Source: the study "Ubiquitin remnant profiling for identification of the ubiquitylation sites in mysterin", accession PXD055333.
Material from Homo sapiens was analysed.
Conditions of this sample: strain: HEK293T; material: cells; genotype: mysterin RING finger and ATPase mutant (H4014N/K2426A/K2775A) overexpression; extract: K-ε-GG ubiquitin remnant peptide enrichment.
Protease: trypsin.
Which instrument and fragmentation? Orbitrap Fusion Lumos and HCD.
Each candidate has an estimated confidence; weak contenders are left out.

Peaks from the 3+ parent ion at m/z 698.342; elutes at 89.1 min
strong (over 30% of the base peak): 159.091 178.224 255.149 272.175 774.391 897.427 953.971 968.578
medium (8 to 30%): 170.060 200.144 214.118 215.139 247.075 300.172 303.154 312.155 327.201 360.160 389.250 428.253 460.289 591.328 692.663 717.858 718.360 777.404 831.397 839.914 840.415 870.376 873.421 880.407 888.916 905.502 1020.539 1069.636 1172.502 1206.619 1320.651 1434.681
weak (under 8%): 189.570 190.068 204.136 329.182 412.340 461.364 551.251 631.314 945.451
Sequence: WLDMLNNWDKWMAK(gg)K (0.90); else WLDMLNNWDKWMAKK(gg) (0.05)
The peaks do not settle the modification site.
Modified residues: a diglycine remnant of ubiquitin on K14
Elemental formula: C96H141N25O24S2
Calculated mass: 2092.0023 Da
Intensity explained: 64%
From protein: TBC1 domain family member 10A (TBC1D10A, Q9BXI6)
Protein positions: 86-100
Protein's organism: Homo sapiens
Precursor neutral mass: 2092.004 Da
Order not fixed by the main ion series: K14-K15
Assignments, assuming the first: {"y13^2+": 897.427, "a2": 272.175, "imm. W": 159.091, "y14^2+": 953.971, "y11^2+": 774.391, "parent-NH3^3+": 692.663, "y3": 460.289, "y5": 777.404, "y4": 591.328, "y12^2+ iso1": 840.415, "y2": 389.250, "y7": 1020.539, "y6": 905.502, "y12^2+": 839.914, "y10": 1434.681, "y8": 1206.619, "y10^2+ iso1": 718.360, "y13-NH3^2+": 888.916, "b2": 300.172, "int LDM": 360.160, "int DM": 247.075, "y10^2+": 717.858, "y12-NH3^2+": 831.397, "b7-NH3": 870.376, "y9": 1320.651, "y14-NH3^2+": 945.451}